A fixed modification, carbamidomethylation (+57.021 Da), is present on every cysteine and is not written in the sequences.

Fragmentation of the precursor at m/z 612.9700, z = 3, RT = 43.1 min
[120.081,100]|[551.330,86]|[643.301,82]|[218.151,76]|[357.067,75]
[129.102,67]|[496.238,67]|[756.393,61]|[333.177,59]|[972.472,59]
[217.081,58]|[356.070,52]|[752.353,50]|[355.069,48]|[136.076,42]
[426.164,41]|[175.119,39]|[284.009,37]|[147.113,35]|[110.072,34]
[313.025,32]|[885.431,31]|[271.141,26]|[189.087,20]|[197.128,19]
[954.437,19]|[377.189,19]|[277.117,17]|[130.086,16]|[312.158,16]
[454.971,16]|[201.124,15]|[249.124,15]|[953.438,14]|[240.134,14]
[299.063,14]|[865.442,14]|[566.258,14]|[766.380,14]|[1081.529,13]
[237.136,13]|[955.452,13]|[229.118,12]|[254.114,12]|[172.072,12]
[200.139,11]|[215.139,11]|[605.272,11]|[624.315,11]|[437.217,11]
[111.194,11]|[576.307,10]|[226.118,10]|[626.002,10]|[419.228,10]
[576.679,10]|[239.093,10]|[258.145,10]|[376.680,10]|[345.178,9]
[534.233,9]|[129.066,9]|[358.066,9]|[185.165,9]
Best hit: KEHVEEISELFYDAK, confident
Modifications: none | Calculated mass: 1835.8941 Da | Precursor error: -3.2 ppm | Matched intensity: 59% | From protein: RuvB-like 1 (RUVBL1, Q9Y265) | Species: Homo sapiens | Precursor neutral mass: 1835.888 Da | Order not shown by the fragments: K1-E2, H3-E5
Labelled peaks: immonium H = 110.072, immonium F = 120.081, y1-H2O = 129.102, y1-NH3 = 130.086, immonium Y = 136.076, y1 = 147.113, internal SE-CO = 189.087, y2-H2O = 200.139, y2-NH3 = 201.124, internal SE = 217.081, y2 = 218.151, internal VE = 229.118, internal HV = 237.136, b2-H2O = 240.134, b2 = 258.145, b5 2+ = 312.158, y3 = 333.177, b6 2+ = 376.680, b3-H2O = 377.189, internal FYD = 426.164, y4 = 496.238, y5 = 643.301, b6 = 752.353, y6 = 756.393, b7 = 865.442, y7 = 885.431, y8-NH3 = 955.452, y8 = 972.472, b9 = 1081.529

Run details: The biological source of the sample is Homo sapiens. Acquired with HCD fragmentation.